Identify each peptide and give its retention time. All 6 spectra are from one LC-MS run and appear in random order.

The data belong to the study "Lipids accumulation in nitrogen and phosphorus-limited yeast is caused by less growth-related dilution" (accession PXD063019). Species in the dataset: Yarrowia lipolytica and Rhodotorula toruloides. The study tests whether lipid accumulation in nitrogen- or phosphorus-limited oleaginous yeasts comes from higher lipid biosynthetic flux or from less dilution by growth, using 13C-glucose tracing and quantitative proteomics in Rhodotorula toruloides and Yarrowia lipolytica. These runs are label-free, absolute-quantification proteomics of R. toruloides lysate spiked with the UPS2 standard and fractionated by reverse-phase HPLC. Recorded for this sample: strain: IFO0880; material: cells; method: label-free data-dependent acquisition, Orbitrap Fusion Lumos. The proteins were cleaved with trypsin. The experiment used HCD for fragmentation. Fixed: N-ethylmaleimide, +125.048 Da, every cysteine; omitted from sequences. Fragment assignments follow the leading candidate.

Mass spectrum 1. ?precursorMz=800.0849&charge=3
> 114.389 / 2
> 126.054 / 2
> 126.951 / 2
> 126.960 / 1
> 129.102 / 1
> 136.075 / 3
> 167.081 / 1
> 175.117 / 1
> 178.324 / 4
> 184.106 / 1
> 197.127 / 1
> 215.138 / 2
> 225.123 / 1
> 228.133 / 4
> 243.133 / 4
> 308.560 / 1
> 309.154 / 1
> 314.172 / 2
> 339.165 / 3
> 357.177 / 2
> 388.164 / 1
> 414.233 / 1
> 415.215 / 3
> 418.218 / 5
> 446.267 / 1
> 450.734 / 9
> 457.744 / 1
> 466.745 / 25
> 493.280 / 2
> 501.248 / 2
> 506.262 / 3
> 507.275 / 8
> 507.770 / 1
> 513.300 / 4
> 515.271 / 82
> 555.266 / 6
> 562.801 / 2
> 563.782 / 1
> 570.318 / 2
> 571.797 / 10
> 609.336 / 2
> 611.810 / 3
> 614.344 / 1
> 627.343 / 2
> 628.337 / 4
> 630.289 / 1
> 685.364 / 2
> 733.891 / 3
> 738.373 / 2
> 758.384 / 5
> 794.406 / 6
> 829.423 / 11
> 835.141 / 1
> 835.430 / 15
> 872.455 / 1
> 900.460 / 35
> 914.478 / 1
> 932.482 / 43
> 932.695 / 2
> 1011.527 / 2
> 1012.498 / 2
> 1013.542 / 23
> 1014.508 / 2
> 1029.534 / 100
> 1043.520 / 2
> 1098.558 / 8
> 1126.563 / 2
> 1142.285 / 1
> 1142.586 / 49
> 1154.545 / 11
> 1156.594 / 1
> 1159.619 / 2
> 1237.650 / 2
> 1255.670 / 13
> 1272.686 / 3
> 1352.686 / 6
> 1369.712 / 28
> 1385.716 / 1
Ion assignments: 136.08 = immonium Y, 175.12 = y1, 215.14 = internal-LE-28, 225.12 = internal-LE-18, 228.13 = internal-LN, 243.13 = internal-LE, 309.15 = internal-NPP, 314.17 = internal-ALE, 339.17 = internal-ELN-18, 357.18 = internal-ELN, 414.23 = b4, 415.22 = b9^2, 418.22 = y7^2, 446.27 = y4, 450.73 = b10^2, 457.74 = y8-18^2, 466.75 = y8^2, 506.26 = y9-18^2, 507.28 = b11^2, 513.30 = b5, 515.27 = y9^2, 563.78 = y10-17^2, 570.32 = b6, 571.80 = b12^2, 609.34 = y5, 627.34 = b7, 628.34 = b13^2, 685.36 = b14^2, 733.89 = b15^2, 738.37 = y6, 758.38 = b8, 794.41 = precursor-17^3, 829.42 = b9, 835.43 = y7, 900.46 = b10, 914.48 = y8-18, 932.48 = y8, 1011.53 = y9-18, 1012.50 = y9-17, 1013.54 = b11, 1029.53 = y9, 1098.56 = y21-17^2, 1142.59 = b12, 1237.65 = b13-18, 1255.67 = b13, 1352.69 = b14-17, 1369.71 = b14, 1385.72 = y12
Ranking:
1) KGDIVGGMAALELNPPPEYLASR - 0.99
Elution time: 76.7 minutes

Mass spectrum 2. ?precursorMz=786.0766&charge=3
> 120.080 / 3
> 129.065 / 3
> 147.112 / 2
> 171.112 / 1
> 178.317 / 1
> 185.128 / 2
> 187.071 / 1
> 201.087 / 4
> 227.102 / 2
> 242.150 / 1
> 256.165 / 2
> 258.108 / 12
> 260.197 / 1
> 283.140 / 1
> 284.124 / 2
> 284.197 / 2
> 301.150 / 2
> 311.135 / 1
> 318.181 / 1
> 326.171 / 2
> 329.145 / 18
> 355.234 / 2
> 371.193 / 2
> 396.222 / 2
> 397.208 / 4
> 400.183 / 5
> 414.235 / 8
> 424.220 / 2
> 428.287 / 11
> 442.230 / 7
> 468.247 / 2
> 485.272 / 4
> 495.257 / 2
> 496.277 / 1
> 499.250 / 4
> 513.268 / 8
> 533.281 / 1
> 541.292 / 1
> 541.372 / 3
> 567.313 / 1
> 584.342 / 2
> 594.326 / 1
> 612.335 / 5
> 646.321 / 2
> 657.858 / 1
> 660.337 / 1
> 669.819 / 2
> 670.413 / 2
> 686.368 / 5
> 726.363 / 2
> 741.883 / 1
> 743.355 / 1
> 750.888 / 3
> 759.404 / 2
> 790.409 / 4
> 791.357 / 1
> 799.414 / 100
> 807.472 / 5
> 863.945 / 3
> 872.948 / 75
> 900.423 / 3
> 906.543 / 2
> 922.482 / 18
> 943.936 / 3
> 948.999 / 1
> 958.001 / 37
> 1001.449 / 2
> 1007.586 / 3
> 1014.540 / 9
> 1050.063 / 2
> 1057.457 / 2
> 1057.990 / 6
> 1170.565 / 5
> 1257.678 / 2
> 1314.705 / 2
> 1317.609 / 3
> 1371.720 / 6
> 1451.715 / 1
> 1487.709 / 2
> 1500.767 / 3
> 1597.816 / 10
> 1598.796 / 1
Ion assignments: 120.08 = immonium F, 129.07 = b2, 147.11 = y1, 171.11 = internal-AV, 185.13 = internal-AI, 187.07 = internal-GE, 201.09 = internal-EA, 227.10 = internal-PE, 256.17 = internal-AIA, 258.11 = b3, 260.20 = y2, 284.12 = internal-PEG, 284.20 = internal-IAV, 301.15 = a4, 311.14 = b4-18, 318.18 = internal-AVF, 329.15 = b4, 355.23 = internal-AIAV, 371.19 = internal-GEAI, 414.24 = a5, 424.22 = b5-18, 428.29 = y4, 442.23 = b5, 485.27 = a6, 495.26 = b6-18, 513.27 = b6, 541.37 = y5, 584.34 = a7, 594.33 = b7-18, 612.34 = b7, 657.86 = y12^2, 670.41 = y6, 686.37 = y13^2, 741.88 = y14-18^2, 750.89 = y14^2, 759.40 = b8, 790.41 = y15-18^2, 799.41 = y15^2, 807.47 = y7, 863.95 = y16-18^2, 872.95 = y16^2, 906.54 = y8, 922.48 = y17^2, 949.00 = y18-18^2, 958.00 = y18^2, 1007.59 = y9, 1014.54 = y19^2, 1050.06 = y20^2, 1257.68 = y11, 1314.71 = y12, 1371.72 = y13, 1500.77 = y14, 1597.82 = y15
Ranking:
1) AGEAIAVFPEGGSYTVHELPALK - 0.99
Elution time: 74.8 minutes

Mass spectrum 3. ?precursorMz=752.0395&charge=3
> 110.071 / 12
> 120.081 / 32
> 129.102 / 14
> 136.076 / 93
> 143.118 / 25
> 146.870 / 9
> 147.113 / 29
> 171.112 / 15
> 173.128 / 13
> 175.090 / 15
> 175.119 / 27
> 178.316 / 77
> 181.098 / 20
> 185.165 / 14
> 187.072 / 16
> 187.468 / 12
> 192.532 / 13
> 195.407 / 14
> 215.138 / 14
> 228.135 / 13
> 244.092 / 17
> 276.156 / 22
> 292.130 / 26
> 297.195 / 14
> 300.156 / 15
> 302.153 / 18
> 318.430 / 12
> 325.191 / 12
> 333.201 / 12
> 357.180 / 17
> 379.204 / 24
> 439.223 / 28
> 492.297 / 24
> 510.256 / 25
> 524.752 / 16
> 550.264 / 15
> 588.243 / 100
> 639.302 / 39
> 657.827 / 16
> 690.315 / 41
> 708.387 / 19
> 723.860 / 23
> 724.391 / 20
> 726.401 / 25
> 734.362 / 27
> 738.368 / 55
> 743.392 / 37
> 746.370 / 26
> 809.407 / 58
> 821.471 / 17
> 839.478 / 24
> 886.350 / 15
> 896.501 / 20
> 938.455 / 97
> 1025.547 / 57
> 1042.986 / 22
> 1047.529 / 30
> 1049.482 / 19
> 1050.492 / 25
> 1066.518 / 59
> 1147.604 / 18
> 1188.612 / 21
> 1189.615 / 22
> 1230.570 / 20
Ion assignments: 110.07 = immonium H, 120.08 = immonium F, 129.10 = y1-18, 136.08 = immonium Y, 143.12 = a2, 147.11 = y1, 171.11 = b2, 187.07 = internal-GE, 276.16 = y2, 292.13 = internal-YQ, 300.16 = internal-IGE, 379.20 = b4, 439.22 = y3, 492.30 = b5, 510.26 = y4, 524.75 = y9-18^2, 639.30 = y5, 708.39 = b7-18, 726.40 = b7, 738.37 = y6, 746.37 = precursor-17^3, 809.41 = y7, 821.47 = b8-18, 839.48 = b8, 896.50 = b9, 938.46 = y8, 1025.55 = b10, 1049.48 = y9-17, 1050.49 = y9-17 13C, 1066.52 = y9, 1188.61 = b11, 1189.62 = b11 13C
Ranking:
1) LGHALFSIGEYQEAVEAYEK - 0.99
Elution time: 79.3 minutes

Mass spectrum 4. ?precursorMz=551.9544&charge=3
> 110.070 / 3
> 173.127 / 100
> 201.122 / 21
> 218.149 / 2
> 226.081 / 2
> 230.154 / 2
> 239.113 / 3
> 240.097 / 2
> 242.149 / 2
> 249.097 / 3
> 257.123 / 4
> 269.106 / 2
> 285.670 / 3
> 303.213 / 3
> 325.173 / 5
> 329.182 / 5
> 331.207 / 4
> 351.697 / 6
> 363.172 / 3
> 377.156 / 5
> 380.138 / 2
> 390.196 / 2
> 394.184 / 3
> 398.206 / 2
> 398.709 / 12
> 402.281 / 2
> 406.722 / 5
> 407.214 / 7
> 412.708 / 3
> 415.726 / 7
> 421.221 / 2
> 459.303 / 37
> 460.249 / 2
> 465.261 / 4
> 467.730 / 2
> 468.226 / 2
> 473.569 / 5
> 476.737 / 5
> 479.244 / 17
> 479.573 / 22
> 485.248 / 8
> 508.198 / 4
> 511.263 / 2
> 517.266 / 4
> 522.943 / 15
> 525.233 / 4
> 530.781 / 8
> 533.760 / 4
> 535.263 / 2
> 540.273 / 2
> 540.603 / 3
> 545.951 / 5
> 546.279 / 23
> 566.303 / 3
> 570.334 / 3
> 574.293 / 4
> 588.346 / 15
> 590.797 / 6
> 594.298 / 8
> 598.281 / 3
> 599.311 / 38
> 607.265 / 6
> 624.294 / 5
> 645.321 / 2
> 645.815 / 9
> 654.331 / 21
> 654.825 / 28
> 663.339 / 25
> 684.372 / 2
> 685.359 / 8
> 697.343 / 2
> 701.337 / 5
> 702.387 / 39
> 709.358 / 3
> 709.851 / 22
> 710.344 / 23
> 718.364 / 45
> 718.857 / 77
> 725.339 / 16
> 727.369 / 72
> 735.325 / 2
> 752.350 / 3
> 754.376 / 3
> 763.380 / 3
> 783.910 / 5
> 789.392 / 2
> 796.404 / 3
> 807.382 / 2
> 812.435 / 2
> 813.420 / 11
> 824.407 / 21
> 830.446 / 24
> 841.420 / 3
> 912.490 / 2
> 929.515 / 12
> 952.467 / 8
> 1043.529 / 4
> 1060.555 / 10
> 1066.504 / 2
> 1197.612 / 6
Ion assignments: 110.07 = immonium H, 173.13 = a2, 201.12 = b2, 230.15 = y4^2, 242.15 = internal-LQ, 257.12 = internal-QQ, 269.11 = internal-HM, 285.67 = y5-18^2, 303.21 = y2, 329.18 = b3, 351.70 = y6^2, 363.17 = b6^2, 394.18 = internal-QQH, 402.28 = y3, 406.72 = y7-18^2, 407.21 = y7-17^2, 412.71 = b7^2, 415.73 = y7^2, 459.30 = y4, 465.26 = y8^2, 467.73 = b8-18^2, 468.23 = b8-17^2, 476.74 = b8^2, 485.25 = y12^3, 522.94 = y13^3, 530.78 = y9^2, 533.76 = b9^2, 545.95 = precursor-18^3, 546.28 = precursor-17^3, 566.30 = a5, 570.33 = y5-18, 588.35 = y5, 590.80 = y10-17^2, 594.30 = b5, 598.28 = b10^2, 599.31 = y10^2, 654.33 = y11-18^2, 654.83 = y11-17^2, 663.34 = y11^2, 684.37 = y6-18, 685.36 = y6-17, 697.34 = a6, 702.39 = y6, 718.36 = y12-18^2, 718.86 = y12-17^2, 725.34 = b6, 727.37 = y12^2, 754.38 = b13^2, 783.91 = y13^2, 807.38 = b7-17, 812.44 = y7-18, 813.42 = y7-17, 824.41 = b7, 830.45 = y7, 912.49 = y8-17, 929.52 = y8, 952.47 = b8, 1043.53 = y9-17, 1060.56 = y9, 1066.50 = b9, 1197.61 = y10
Ranking:
1) SLQQHMVQNEGVRK - 0.99
Elution time: 21.4 minutes

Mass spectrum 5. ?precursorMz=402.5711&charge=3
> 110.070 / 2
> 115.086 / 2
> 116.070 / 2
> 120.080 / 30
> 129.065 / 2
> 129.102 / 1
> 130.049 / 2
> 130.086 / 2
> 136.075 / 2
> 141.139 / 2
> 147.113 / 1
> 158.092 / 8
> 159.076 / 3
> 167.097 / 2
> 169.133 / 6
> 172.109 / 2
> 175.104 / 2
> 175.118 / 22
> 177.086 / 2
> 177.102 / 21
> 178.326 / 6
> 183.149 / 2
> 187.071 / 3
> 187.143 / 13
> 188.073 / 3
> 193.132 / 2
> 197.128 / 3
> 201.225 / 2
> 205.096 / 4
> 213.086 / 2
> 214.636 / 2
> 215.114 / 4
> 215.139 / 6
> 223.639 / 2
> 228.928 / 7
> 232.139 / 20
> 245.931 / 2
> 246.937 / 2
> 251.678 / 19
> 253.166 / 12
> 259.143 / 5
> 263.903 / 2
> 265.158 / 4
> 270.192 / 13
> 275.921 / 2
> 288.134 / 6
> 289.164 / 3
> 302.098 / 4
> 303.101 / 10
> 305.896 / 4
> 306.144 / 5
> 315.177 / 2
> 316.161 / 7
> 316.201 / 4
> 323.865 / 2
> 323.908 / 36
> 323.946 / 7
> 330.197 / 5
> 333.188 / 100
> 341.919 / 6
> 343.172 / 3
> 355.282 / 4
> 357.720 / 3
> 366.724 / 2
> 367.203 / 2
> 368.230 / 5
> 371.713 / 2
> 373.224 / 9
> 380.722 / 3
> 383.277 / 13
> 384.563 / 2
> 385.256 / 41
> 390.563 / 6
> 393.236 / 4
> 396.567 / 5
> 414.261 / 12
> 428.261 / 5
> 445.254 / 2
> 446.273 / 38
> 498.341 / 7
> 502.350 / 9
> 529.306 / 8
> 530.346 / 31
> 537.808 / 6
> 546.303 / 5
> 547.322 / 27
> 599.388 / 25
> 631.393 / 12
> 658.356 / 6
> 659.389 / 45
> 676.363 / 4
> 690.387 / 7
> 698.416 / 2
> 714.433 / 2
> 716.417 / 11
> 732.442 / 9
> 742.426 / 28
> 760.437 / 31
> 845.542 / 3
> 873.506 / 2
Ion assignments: 120.08 = immonium F, 158.09 = y1-17, 159.08 = internal-TG, 167.10 = y3^2, 175.12 = y1, 187.14 = internal-TL-28, 197.13 = internal-TL-18, 214.64 = y4-18^2, 215.11 = y2-17, 215.14 = internal-TL, 223.64 = y4^2, 232.14 = y2, 253.17 = b2-17, 265.16 = y5-18^2, 270.19 = b2, 315.18 = y3-18, 316.16 = y3-17, 330.20 = b5^2, 333.19 = y3, 355.28 = a3, 371.71 = b6-18^2, 380.72 = b6^2, 383.28 = b3, 396.57 = precursor-18^3, 428.26 = y4-18, 446.27 = y4, 502.35 = a4, 529.31 = y5-18, 530.35 = b4, 537.81 = y9-18^2, 546.30 = internal-RIFE, 547.32 = y5, 631.39 = a5, 658.36 = y6-18, 659.39 = b5, 676.36 = y6, 732.44 = a6, 742.43 = b6-18, 760.44 = b6
Ranking:
1) IRIFETLTGR - 0.99
Elution time: 59.0 minutes

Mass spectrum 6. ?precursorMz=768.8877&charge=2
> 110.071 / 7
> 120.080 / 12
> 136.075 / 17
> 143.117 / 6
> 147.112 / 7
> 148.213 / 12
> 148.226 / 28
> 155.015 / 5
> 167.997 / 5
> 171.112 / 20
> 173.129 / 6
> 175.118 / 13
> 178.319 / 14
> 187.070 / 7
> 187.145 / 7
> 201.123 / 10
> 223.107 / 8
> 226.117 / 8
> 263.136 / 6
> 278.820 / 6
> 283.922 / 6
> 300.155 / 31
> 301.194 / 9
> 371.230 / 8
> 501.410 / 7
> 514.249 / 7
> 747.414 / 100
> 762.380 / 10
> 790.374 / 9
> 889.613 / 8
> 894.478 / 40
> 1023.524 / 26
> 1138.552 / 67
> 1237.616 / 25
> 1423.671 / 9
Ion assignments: 120.08 = immonium F, 143.12 = a2, 171.11 = b2, 175.12 = y1, 187.07 = internal-GE, 300.16 = b3, 514.25 = b5, 747.41 = y6, 894.48 = y7, 1023.52 = y8, 1138.55 = y9, 1237.62 = y10, 1423.67 = y12
Ranking:
1) LGEVDEFPSQLFR - 0.99
Elution time: 79.2 minutes